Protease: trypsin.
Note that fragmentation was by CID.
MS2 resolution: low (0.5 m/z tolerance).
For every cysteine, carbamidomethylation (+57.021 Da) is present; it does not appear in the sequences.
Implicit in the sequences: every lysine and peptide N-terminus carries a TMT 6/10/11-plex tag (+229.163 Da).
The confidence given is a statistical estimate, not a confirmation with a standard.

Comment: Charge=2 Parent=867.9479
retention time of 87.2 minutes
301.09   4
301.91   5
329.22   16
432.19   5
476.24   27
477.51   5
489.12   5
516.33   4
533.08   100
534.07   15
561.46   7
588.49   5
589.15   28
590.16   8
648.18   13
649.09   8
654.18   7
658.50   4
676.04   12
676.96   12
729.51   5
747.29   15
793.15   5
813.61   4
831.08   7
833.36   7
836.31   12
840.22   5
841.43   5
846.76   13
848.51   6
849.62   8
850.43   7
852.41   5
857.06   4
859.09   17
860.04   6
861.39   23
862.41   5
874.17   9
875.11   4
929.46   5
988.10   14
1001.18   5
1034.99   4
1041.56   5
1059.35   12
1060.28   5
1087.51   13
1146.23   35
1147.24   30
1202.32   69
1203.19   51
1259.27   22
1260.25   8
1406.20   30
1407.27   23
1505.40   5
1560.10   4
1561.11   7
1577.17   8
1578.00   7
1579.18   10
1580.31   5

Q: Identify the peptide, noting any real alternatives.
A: VFISANPEDTGAER
Confidence: firm, 99%

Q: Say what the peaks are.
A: y5 = 533.08; b9 = 1202.32; b9 M+1 = 1203.19; y11 = 1146.23; y11 M+1 = 1147.24; y13 = 1406.20; b3 = 589.15; b2 = 476.24; b6 = 861.39; y13 M+1 = 1407.27; y12 = 1259.27; prec-H2O++ = 859.09; b1 = 329.22; y5 M+1 = 534.07; b5 = 747.29; y9 = 988.10; y6 = 648.18; b8 = 1087.51; y10 = 1059.35; b4 = 676.04; y8 = 874.17; b3 M+1 = 590.16; y12 M+1 = 1260.25; a6 = 833.36; b6 M+1 = 862.41; y10 M+1 = 1060.28; y4 = 432.19; a1 = 301.09; y8 M+1 = 875.11; y8-NH3 = 857.06